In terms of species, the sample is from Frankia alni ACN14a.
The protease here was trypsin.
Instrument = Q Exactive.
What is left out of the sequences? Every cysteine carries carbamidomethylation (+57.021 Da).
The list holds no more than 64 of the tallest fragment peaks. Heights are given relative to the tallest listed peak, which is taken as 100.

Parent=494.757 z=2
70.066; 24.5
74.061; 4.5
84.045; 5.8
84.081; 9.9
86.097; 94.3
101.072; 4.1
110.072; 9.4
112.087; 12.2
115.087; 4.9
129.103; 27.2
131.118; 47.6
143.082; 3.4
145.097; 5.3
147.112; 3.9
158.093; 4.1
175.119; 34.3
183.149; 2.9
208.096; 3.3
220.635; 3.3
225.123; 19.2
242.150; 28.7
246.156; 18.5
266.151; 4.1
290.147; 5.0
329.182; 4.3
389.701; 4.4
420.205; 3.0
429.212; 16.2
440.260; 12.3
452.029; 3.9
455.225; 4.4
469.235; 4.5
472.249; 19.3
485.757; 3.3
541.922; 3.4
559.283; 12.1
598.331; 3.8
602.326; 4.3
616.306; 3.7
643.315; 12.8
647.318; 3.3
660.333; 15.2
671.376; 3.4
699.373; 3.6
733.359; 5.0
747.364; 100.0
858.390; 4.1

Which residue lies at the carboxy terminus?
R, that is, arginine.

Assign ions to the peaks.
175.12 = y1, 246.16 = y2, 472.25 = y4, 559.28 = y5, 660.33 = y6, 747.36 = y7, 242.15 = b2, 329.18 = b3, 158.09 = y1-NH3, 455.23 = y4-NH3, 858.39 = y8-NH3, 429.21 = y8-H2O 2+, 225.12 = b2-NH3, 485.76 = p-H2O 2+, 70.07 = imm(P), 74.06 = imm(T), 84.05 = imm(E-H2O), 86.10 = imm(L/I), 101.07 = imm(Q), 112.09 = imm(R-NH3)

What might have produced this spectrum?
LQSTSPEAR
Confidence in the match: high, 99%

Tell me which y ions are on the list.
y1, y2, y4, y5, y6 and y7.